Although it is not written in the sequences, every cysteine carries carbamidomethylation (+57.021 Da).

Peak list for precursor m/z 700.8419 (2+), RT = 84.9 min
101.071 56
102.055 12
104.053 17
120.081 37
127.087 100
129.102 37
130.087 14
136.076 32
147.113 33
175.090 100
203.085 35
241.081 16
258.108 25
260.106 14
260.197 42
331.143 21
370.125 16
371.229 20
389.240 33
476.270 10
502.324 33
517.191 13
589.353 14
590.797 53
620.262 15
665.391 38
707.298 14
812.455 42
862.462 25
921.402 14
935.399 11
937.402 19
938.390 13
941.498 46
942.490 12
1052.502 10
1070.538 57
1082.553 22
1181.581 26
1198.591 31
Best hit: AMQEEFYLELK
Conf.: confident
Molecular formula: C64H97N13O20S
Calculated mass: 1399.6694 Da
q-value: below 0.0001
Protein match: Bifunctional aspartokinase/homoserine dehydrogenase 1 (thrA, P00561)
Location: 373-383
Precursor neutral mass: 1399.669 Da
Assignments:
mz,ion
101.07,imm(Q)
102.06,imm(E)
104.05,imm(M)
120.08,imm(F)
129.10,y1-H2O
130.09,y1-NH3
136.08,imm(Y)
147.11,y1
175.09,a2
203.09,b2
258.11,internal QE
260.11,internal MQ
260.20,y2
331.14,b3
371.23,y3-H2O
389.24,y3
502.32,y4
590.80,y9-H2O++
665.39,y5
812.46,y6
941.50,y7
1070.54,y8
1181.58,y9-NH3
1198.59,y9
Apparently also in the isolation window: QKEQFSDGVGYSWIDTLK [z=3] - y4 476.27, y5 589.35, y7 862.46, y9 1082.55

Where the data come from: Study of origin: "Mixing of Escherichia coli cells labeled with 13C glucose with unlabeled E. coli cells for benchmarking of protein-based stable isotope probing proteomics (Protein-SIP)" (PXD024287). Species: Escherichia coli. Benchmark for protein-based stable isotope probing (Protein-SIP) algorithms. Escherichia coli was grown to near-complete labeling on M9 glucose in which 1% or 10% of the glucose was single-carbon (13C2) or fully labeled (13C1-6) 13C glucose, in triplicate cultures. Labeled cells were then mixed with unlabeled cells at fixed ratios (50% to 99% unlabeled) to test quantification of partial labeling. Experimental condition: strain: K-12; material: cell pellet; medium: M9 minimal medium with glucose. Proteins were proteolysed with trypsin. Fragmentation was carried out by HCD, with Q Exactive Plus as the instrument.